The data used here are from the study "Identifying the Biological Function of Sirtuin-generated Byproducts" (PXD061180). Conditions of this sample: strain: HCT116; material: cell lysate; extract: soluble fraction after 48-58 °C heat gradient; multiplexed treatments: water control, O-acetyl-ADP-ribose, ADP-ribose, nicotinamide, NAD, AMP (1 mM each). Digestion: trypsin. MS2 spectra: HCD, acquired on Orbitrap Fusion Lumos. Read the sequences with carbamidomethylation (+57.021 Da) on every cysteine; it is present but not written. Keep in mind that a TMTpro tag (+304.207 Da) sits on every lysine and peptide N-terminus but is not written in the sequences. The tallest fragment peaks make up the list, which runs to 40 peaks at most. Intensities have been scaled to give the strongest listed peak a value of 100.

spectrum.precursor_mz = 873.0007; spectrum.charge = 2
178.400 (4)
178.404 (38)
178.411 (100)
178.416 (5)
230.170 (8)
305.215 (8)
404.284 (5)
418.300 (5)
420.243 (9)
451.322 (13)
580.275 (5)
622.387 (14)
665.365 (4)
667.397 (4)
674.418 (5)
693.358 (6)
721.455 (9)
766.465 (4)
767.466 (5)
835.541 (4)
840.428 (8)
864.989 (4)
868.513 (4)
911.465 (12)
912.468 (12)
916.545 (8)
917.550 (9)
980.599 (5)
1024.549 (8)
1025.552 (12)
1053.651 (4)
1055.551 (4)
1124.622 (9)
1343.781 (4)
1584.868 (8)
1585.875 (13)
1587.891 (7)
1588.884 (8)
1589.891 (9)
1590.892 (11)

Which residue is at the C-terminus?
Lysine [K].

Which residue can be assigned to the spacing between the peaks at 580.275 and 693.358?
The spacing comes out at 113.083. That corresponds to leucine or isoleucine (L/I), residue mass 113.084.

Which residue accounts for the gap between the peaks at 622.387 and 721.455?
Observed difference: 99.068. Matching residue: valine (V). Residue mass: 99.068.

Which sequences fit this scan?
DCLFAIVGNK, very strong, 99%

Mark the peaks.
622.39 = y3; 451.32 = y1; 912.47 = b5+i; 911.47 = b5; 420.24 = b1; 721.46 = y4; 1024.55 = b6; 305.22 = whole tag; 840.43 = b4; 693.36 = b3; 580.28 = b2; 665.37 = a3